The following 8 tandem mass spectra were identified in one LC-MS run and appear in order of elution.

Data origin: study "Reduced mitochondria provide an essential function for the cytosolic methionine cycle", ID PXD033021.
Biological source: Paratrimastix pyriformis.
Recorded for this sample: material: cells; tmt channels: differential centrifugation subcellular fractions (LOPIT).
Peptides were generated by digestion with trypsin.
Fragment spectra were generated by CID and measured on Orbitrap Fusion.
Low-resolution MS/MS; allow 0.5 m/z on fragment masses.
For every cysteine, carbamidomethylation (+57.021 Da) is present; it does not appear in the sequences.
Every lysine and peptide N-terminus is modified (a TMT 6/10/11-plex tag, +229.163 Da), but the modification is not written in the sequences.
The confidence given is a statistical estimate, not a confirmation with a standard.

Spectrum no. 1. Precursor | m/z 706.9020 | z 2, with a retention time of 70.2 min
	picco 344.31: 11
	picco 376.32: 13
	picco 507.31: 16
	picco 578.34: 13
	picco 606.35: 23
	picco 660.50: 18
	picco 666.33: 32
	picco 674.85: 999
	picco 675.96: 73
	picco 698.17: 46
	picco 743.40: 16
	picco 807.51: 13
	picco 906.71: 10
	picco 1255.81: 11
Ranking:
#1 NYVM[+15.9949]GNLK (90%)
Matched peaks:
| m/z | ion |
|---|---|
| 344.31 | b1 |
| 376.32 | y1 |
| 507.31 | b2 |
| 606.35 | b3 |
| 660.50 | y4 |
| 698.17 | prec-H2O²⁺ |
| 807.51 | y5 |

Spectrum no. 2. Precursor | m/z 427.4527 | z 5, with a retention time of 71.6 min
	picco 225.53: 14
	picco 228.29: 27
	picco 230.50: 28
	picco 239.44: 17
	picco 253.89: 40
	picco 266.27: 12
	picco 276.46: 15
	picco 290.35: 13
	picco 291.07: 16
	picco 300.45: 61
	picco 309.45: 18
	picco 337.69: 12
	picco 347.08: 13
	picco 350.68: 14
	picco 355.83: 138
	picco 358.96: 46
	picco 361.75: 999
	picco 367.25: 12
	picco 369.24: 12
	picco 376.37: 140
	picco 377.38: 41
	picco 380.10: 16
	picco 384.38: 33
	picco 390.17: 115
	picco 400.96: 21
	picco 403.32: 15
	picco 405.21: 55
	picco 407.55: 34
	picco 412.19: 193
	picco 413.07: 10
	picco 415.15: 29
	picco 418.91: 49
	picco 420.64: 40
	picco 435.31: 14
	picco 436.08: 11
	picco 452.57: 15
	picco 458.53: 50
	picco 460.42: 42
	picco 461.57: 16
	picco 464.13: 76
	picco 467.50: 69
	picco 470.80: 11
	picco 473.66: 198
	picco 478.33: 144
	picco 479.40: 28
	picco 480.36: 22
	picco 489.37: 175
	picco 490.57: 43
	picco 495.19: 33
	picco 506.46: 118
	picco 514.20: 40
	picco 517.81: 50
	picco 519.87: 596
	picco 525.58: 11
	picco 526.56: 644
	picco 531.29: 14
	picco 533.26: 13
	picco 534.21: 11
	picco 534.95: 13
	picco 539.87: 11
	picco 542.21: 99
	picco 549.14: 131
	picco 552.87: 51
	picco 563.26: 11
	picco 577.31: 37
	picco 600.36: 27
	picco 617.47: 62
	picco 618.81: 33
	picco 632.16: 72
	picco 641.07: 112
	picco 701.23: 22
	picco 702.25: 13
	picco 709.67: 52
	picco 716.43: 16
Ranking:
#1 FTVHRPDPTHVQLK (99%)
Matched peaks:
| m/z | ion |
|---|---|
| 361.75 | b7³⁺ |
| 376.37 | y1 |
| 473.66 | b10³⁺ |
| 478.33 | b2 |
| 479.40 | b2 iso1 |
| 489.37 | y2 |
| 490.57 | y2 iso1 |
| 506.46 | b11³⁺ |
| 519.87 | y11³⁺ |
| 526.56 | y7²⁺ |
| 542.21 | b7²⁺ |
| 549.14 | b12³⁺ |
| 577.31 | b3 |
| 617.47 | y3 |
| 641.07 | b9²⁺ |

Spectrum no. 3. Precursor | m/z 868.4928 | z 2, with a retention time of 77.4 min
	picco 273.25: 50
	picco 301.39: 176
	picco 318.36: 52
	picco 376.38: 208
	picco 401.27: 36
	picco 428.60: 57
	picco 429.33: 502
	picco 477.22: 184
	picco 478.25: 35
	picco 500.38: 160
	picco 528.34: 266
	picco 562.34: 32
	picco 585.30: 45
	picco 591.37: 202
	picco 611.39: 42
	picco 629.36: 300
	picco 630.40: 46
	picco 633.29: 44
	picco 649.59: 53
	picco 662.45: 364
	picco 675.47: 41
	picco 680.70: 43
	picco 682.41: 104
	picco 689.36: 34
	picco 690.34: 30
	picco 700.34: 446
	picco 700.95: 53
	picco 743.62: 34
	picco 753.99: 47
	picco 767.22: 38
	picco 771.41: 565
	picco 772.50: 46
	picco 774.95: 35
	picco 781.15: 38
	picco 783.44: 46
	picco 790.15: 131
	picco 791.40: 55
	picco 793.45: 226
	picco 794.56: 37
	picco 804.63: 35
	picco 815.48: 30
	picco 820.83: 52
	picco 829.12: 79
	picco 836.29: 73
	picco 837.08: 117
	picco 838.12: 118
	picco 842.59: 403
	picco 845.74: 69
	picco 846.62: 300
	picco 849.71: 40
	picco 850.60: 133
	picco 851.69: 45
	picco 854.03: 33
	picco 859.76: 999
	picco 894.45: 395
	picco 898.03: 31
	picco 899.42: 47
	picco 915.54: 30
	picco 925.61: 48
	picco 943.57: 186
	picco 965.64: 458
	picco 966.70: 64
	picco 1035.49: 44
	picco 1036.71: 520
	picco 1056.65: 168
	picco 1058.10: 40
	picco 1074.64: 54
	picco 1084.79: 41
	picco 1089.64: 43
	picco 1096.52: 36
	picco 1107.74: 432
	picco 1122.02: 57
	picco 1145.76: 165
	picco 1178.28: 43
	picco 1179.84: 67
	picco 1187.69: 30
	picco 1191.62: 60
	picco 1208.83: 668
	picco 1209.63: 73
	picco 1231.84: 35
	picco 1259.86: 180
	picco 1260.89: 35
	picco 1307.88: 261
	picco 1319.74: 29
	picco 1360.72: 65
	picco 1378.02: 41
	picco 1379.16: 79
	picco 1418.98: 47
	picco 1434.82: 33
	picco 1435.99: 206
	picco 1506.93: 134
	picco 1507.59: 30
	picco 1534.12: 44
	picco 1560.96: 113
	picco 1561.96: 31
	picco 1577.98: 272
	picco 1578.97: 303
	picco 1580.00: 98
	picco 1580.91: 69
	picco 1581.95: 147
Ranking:
#1 AQVTAAATMANTK (99%)
Matched peaks:
| m/z | ion |
|---|---|
| 273.25 | a1 |
| 301.39 | b1 |
| 376.38 | y1 |
| 401.27 | a2 |
| 429.33 | b2 |
| 477.22 | y2 |
| 478.25 | y2 iso1 |
| 500.38 | a3 |
| 528.34 | b3 |
| 591.37 | y3 |
| 611.39 | b4-H2O |
| 629.36 | b4 |
| 630.40 | b4 iso1 |
| 662.45 | y4 |
| 682.41 | b5-H2O |
| 700.34 | b5 |
| 771.41 | b6 |
| 772.50 | b6 iso1 |
| 793.45 | y5 |
| 794.56 | y5 iso1 |
| 842.59 | b7 |
| 859.76 | prec-H2O²⁺ |
| 894.45 | y6 |
| 925.61 | b8-H2O |
| 943.57 | b8 |
| 965.64 | y7 |
| 966.70 | y7 iso1 |
| 1036.71 | y8 |
| 1056.65 | b9-H2O |
| 1074.64 | b9 |
| 1089.64 | y9-H2O |
| 1107.74 | y9 |
| 1145.76 | b10 |
| 1191.62 | y10-NH3 |
| 1208.83 | y10 |
| 1209.63 | y10 iso1 |
| 1259.86 | b11 |
| 1260.89 | b11 iso1 |
| 1307.88 | y11 |
| 1360.72 | b12 |
| 1435.99 | y12 |

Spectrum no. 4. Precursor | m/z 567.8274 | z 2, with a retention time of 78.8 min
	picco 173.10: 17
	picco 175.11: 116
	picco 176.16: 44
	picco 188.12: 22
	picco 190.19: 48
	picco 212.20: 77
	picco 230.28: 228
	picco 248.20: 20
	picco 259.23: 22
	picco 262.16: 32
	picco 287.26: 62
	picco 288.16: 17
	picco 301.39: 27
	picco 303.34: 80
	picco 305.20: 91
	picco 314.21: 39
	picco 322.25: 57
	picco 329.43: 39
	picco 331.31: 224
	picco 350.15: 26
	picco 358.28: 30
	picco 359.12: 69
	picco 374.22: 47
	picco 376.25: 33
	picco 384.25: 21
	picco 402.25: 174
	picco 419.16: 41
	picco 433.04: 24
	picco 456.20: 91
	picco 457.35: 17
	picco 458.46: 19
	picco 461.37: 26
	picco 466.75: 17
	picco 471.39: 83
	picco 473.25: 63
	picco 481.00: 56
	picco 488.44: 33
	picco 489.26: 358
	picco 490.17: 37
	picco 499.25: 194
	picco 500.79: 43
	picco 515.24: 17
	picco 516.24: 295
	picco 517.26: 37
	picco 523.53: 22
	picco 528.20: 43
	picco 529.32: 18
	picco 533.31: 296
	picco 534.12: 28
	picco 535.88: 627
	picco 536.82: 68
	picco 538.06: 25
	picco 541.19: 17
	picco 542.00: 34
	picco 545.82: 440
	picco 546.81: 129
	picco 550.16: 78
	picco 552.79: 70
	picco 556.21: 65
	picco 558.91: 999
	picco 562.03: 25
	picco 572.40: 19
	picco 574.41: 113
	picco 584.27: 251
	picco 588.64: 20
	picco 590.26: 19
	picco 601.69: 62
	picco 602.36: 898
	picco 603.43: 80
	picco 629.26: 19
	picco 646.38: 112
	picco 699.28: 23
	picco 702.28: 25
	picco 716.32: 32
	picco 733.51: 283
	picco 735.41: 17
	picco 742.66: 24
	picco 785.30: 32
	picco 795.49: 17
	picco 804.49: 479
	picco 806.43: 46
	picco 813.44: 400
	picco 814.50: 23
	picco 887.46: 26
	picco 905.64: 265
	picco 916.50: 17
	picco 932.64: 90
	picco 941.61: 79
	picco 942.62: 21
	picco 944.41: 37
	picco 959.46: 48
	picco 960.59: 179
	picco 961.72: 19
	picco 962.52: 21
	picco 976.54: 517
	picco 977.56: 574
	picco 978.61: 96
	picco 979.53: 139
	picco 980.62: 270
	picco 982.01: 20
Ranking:
#1 TASLPNFR (99%)
Matched peaks:
| m/z | ion |
|---|---|
| 175.11 | y1 |
| 303.34 | a1 |
| 305.20 | y2-NH3 |
| 322.25 | y2 |
| 331.31 | b1 |
| 374.22 | a2 |
| 384.25 | b2-H2O |
| 402.25 | b2 |
| 461.37 | a3 |
| 471.39 | b3-H2O |
| 489.26 | b3 |
| 490.17 | b3 iso1 |
| 516.24 | y4-NH3 |
| 517.26 | y4-NH3 iso1 |
| 533.31 | y4 |
| 534.12 | y4 iso1 |
| 558.91 | prec-H2O²⁺ |
| 574.41 | a4 |
| 602.36 | b4 |
| 603.43 | b4 iso1 |
| 646.38 | y5 |
| 733.51 | y6 |
| 795.49 | b6-H2O |
| 804.49 | y7 |
| 813.44 | b6 |
| 814.50 | b6 iso1 |
| 960.59 | b7 |
| 961.72 | b7 iso1 |

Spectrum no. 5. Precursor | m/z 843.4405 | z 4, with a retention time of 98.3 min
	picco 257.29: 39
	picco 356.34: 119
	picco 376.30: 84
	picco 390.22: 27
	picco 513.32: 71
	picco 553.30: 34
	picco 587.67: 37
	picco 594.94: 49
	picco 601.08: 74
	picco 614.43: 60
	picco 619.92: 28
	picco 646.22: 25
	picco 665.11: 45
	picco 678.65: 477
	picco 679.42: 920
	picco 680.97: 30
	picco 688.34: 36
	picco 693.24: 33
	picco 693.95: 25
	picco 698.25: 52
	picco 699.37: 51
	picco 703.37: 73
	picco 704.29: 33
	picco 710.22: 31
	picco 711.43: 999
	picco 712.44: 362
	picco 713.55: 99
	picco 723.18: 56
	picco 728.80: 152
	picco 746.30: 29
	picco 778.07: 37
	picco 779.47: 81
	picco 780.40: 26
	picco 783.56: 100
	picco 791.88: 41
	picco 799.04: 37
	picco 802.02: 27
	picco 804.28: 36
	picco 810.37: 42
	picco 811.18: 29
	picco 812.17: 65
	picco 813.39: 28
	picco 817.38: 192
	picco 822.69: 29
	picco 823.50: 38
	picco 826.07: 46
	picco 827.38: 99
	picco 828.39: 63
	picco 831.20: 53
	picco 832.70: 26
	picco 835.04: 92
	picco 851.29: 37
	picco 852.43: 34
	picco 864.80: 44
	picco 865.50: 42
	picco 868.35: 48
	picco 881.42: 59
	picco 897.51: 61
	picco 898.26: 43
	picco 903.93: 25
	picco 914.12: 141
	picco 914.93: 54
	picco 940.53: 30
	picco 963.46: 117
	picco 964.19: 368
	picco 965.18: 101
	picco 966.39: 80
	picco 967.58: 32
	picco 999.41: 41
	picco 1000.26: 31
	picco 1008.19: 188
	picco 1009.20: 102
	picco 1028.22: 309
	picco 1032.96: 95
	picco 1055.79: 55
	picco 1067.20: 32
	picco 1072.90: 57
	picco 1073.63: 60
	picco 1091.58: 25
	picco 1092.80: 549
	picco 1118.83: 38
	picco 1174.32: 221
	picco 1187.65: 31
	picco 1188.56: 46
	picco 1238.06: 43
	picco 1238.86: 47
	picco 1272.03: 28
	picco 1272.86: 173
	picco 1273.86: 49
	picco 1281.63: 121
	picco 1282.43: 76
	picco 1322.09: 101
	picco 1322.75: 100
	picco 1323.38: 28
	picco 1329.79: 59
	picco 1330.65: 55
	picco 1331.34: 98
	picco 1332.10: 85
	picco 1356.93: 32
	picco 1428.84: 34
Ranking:
#1 CYPEGYKPPEFVQEYQSVPTHK (99%)
Matched peaks:
| m/z | ion |
|---|---|
| 356.34 | y4²⁺ |
| 376.30 | y1 |
| 390.22 | b1 |
| 553.30 | b2 |
| 614.43 | y3 |
| 678.65 | b7²⁺ |
| 711.43 | y4 |
| 712.44 | y4 iso1 |
| 779.47 | b4 |
| 780.40 | b4 iso1 |
| 810.37 | y5 |
| 897.51 | y6 |
| 914.12 | b11²⁺ |
| 963.46 | b12²⁺ |
| 1008.19 | y15²⁺ |
| 1188.56 | y8 |
| 1322.09 | b18-H2O²⁺ or b18-NH3²⁺ |

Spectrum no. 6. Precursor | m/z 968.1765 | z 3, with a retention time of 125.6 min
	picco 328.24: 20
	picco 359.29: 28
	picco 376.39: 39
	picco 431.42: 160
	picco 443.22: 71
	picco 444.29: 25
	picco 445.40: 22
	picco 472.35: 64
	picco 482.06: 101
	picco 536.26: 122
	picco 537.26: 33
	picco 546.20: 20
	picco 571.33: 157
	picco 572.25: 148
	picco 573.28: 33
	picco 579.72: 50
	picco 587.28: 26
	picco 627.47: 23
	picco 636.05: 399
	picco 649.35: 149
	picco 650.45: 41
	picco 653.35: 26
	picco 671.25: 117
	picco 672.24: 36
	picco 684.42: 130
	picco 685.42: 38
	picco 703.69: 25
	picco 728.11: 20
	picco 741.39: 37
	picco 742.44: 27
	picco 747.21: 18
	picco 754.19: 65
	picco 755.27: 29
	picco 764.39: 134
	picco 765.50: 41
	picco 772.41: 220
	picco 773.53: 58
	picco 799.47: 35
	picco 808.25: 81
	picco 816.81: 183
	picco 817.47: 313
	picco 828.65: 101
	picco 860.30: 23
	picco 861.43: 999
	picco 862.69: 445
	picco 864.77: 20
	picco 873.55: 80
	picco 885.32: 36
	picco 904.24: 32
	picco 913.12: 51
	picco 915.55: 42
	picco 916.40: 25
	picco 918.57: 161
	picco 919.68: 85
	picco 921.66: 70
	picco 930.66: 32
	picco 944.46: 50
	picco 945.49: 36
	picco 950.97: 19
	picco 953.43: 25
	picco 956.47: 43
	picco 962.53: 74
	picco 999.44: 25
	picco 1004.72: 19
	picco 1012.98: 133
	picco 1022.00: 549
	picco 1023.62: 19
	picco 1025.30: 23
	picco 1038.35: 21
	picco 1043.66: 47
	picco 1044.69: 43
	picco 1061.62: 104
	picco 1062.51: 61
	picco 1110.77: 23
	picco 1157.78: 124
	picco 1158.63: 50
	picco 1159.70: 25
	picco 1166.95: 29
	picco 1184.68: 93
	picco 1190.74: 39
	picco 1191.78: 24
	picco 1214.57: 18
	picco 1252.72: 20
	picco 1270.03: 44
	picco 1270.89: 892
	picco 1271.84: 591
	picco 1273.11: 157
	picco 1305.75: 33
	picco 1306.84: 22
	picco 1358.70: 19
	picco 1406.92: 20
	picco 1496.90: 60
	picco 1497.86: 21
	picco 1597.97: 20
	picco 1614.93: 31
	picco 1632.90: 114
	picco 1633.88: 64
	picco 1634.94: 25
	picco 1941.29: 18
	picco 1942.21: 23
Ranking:
#1 EIVLGSSQNLPETDEVTPDLCK (99%)
Matched peaks:
| m/z | ion |
|---|---|
| 376.39 | y1 |
| 431.42 | y5²⁺ |
| 472.35 | b2 |
| 482.06 | y6²⁺ |
| 536.26 | y2 |
| 537.26 | y2 iso1 |
| 571.33 | b3 |
| 636.05 | b10²⁺ |
| 649.35 | y3 |
| 650.45 | y3 iso1 |
| 653.35 | y9²⁺ |
| 684.42 | b4 |
| 685.42 | b4 iso1 |
| 741.39 | b5 |
| 764.39 | y4 |
| 765.50 | y4 iso1 |
| 799.47 | b13²⁺ |
| 816.81 | y12²⁺ |
| 828.65 | b6 |
| 861.43 | y5 |
| 873.55 | y13²⁺ |
| 915.55 | b7 |
| 916.40 | b7 iso1 |
| 930.66 | y14²⁺ |
| 944.46 | y6-H2O |
| 962.53 | y6 |
| 1012.98 | b17-H2O²⁺ or b17-NH3²⁺ |
| 1022.00 | b17²⁺ |
| 1043.66 | b8 |
| 1061.62 | y7 |
| 1062.51 | y7 iso1 |
| 1157.78 | y19-H2O²⁺ or b9 |
| 1190.74 | y8 |
| 1191.78 | y8 iso1 |
| 1252.72 | b10-H2O |
| 1270.89 | b10 |
| 1271.84 | b10 iso1 |
| 1273.11 | y21²⁺ |
| 1305.75 | y9 |
| 1306.84 | y9 iso1 |
| 1496.90 | b12 |
| 1497.86 | b12 iso1 |
| 1597.97 | b13 |
| 1632.90 | y12 |
| 1633.88 | y12 iso1 |

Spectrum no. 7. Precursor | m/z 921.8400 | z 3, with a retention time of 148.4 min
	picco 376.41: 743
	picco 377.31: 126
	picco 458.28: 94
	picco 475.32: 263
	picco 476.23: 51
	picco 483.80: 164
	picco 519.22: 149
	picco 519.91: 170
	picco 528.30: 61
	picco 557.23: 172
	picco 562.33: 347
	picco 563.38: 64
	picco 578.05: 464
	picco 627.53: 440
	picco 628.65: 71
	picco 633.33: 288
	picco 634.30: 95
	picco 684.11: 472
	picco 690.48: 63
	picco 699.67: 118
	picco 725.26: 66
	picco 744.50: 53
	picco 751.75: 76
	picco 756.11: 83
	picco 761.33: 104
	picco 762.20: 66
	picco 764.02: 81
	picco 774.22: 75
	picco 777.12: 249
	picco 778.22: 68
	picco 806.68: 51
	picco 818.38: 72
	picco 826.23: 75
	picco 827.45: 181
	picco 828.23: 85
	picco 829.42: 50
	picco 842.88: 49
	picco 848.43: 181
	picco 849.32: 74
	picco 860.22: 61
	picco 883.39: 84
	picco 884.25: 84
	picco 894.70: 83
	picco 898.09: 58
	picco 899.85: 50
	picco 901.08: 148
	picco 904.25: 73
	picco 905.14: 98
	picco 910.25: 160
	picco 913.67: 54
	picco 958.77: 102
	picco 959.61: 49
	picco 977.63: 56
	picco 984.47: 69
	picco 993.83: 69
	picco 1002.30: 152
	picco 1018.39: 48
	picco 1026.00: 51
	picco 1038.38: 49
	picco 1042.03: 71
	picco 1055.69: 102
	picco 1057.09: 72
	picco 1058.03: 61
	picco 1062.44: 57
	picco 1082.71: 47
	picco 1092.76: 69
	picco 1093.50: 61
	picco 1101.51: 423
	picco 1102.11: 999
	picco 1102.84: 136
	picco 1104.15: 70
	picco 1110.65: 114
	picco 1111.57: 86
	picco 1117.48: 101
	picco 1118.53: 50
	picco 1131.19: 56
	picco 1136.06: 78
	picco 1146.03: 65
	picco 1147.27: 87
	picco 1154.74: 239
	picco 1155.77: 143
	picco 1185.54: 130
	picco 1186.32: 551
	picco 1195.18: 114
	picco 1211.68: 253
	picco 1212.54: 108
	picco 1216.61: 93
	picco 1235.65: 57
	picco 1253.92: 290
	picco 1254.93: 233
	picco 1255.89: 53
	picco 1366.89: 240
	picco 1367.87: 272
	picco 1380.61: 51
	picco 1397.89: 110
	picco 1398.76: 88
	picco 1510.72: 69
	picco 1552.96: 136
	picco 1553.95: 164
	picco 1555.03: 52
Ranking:
#1 LDVPASATAVVLWTDM[+15.9949]SQASVK (99%)
Matched peaks:
| m/z | ion |
|---|---|
| 376.41 | y1 |
| 377.31 | y1 iso1 |
| 458.28 | b2 |
| 475.32 | y2 |
| 476.23 | y2 iso1 |
| 557.23 | b3 |
| 562.33 | y3 |
| 563.38 | y3 iso1 |
| 578.05 | b10²⁺ |
| 627.53 | b11²⁺ |
| 633.33 | y4 |
| 634.30 | y4 iso1 |
| 684.11 | b12²⁺ |
| 699.67 | y10²⁺ |
| 744.50 | y5-NH3 |
| 756.11 | y11²⁺ |
| 761.33 | y5 |
| 762.20 | y5 iso1 |
| 777.12 | b13²⁺ |
| 827.45 | b14²⁺ |
| 848.43 | y6 |
| 849.32 | y6 iso1 |
| 883.39 | b7 |
| 958.77 | b16²⁺ |
| 977.63 | y7-H2O |
| 984.47 | b8 |
| 1002.30 | b17²⁺ |
| 1055.69 | b9 or y18²⁺ |
| 1057.09 | b18-H2O²⁺ |
| 1101.51 | b19²⁺ |
| 1104.15 | y19²⁺ |
| 1110.65 | y8 |
| 1111.57 | y8 iso1 |
| 1154.74 | b10 |
| 1155.77 | b10 iso1 |
| 1211.68 | y9 |
| 1212.54 | y9 iso1 |
| 1253.92 | b11 |
| 1254.93 | b11 iso1 |
| 1366.89 | b12 |
| 1397.89 | y10 |
| 1398.76 | y10 iso1 |
| 1510.72 | y11 |
| 1552.96 | b13 |
| 1553.95 | b13 iso1 |

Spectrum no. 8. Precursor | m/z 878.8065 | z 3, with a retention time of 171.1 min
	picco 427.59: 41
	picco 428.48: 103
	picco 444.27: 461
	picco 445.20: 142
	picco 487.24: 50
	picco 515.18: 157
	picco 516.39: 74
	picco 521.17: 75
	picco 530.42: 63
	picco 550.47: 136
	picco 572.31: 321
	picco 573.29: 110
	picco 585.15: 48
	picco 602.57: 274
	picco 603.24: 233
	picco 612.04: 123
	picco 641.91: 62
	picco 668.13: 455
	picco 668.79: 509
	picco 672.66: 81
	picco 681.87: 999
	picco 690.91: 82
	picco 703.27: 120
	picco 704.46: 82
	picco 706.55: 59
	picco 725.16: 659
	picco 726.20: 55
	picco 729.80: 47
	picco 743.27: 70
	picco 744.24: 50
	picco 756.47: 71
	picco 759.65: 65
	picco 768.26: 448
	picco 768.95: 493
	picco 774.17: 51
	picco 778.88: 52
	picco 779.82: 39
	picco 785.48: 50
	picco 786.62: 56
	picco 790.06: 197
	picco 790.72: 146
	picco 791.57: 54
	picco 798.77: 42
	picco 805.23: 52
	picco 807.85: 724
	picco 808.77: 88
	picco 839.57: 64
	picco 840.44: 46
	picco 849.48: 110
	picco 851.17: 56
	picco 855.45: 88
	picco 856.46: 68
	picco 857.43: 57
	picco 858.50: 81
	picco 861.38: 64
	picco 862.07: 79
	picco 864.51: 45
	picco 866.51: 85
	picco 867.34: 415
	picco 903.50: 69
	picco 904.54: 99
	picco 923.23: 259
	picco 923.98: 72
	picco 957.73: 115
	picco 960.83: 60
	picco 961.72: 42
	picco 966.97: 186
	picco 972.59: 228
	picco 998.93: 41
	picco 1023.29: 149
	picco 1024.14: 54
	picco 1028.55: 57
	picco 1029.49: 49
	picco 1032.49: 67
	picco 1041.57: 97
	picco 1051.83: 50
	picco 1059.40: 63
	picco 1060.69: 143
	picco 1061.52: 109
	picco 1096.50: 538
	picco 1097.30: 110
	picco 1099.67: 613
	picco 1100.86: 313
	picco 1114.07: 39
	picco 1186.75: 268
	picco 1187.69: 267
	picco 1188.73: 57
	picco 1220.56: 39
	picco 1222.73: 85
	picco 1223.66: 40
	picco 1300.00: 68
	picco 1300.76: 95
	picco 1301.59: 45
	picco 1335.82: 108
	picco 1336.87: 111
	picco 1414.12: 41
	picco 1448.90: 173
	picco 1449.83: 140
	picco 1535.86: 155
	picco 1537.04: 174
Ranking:
#1 DEQATVVSYILSPVLSMGAPTAR (99%)
Matched peaks:
| m/z | ion |
|---|---|
| 444.27 | y4 |
| 445.20 | y4 iso1 |
| 515.18 | y5 |
| 550.47 | y11²⁺ |
| 572.31 | y6 |
| 573.29 | y6 iso1 |
| 612.04 | b9²⁺ |
| 703.27 | y7 |
| 725.16 | b11²⁺ |
| 756.47 | b5-H2O |
| 768.26 | b12²⁺ |
| 807.85 | b13-H2O²⁺ |
| 855.45 | b6-H2O |
| 866.51 | b14²⁺ |
| 903.50 | y9 |
| 923.23 | b15²⁺ |
| 957.73 | b16-H2O²⁺ |
| 966.97 | b16²⁺ |
| 972.59 | b7 |
| 1023.29 | b17-H2O²⁺ |
| 1041.57 | b8-H2O |
| 1060.69 | b18²⁺ |
| 1096.50 | b19²⁺ |
| 1099.67 | y11 |
| 1100.86 | y11 iso1 |
| 1186.75 | y12 |
| 1222.73 | b9 |
| 1223.66 | b9 iso1 |
| 1335.82 | b10 |
| 1336.87 | b10 iso1 |
| 1448.90 | b11 |
| 1449.83 | b11 iso1 |
| 1535.86 | b12 |
| 1537.04 | b12 iso1 |